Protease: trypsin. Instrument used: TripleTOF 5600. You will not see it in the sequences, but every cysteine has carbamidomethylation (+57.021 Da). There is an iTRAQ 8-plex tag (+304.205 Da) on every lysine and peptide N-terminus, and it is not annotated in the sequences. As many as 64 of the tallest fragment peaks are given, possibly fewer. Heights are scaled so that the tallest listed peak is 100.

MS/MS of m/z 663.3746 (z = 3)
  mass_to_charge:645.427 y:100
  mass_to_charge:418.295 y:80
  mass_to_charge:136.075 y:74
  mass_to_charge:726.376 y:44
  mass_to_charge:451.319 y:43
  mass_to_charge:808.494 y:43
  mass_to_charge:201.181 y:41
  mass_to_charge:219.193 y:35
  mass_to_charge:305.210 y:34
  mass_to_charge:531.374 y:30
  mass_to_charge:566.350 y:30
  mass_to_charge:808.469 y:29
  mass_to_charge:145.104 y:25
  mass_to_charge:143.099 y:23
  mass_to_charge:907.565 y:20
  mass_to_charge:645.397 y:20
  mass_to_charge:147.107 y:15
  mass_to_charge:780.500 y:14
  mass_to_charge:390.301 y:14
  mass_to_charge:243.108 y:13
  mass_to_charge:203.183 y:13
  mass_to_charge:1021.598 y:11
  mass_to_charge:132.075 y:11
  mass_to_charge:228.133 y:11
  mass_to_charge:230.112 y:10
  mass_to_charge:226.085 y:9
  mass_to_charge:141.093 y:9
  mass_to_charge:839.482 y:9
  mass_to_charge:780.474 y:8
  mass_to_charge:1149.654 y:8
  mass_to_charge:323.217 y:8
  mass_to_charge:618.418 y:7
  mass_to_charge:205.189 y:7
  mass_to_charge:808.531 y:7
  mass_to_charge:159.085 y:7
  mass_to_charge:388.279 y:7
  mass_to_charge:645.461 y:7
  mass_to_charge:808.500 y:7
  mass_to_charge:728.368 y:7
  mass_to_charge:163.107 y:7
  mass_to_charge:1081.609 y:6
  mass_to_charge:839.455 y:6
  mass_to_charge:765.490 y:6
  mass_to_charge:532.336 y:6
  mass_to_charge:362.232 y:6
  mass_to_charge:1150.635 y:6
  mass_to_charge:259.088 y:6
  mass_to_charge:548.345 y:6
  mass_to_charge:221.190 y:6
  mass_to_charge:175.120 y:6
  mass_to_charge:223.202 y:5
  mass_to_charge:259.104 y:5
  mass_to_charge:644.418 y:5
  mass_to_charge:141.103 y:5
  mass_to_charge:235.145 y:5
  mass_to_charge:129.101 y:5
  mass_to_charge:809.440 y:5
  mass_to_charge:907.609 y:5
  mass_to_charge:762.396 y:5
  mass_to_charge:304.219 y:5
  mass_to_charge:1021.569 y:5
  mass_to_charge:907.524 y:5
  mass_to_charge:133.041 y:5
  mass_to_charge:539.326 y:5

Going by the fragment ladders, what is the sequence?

With a charge of 3+, the precursor at m/z 663.3746 amounts to 1987.102 Da as a neutral molecule.

y series, C-terminal residue first, counted from water plus a proton (19.018):
y1 451.319: +432.301 = K(+304.21)
y2 566.350: +115.031 = D
y3 726.376: +160.026 = C(+57.02)
y4 839.455: +113.079 = L/I
From the end of the y ladder to the whole peptide (MH+): 1148.65 = a gap of unknown composition

b-ion ladder, read starting at the N-terminus, from a single proton (1.007):
b1 418.295: +417.288 = L/I with the terminal +304.21
b2 531.374: +113.079 = L/I
b3 645.427: +114.053 = N
b4 808.494: +163.067 = Y
b5 907.565: +99.071 = V
b6 1021.598: +114.033 = N
b7 1149.654: +128.056 = Q

Match = ILNYVNQLCDK, mass (calc.) = 1987.102 Da. Caveat: nothing in these steps tells L from I.

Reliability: 0.99
Ions assigned:
451.319  y1
566.350  y2
726.376  y3
839.455  y4
418.295  b1
531.374  b2
645.427  b3
808.494  b4
907.565  b5
1021.598  b6
1149.654  b7
548.345  y2-H2O
390.301  a1
228.133  internal LN
243.108  internal NQ
133.041  imm C(cam)
136.075  imm Y
305.210  cleaved tag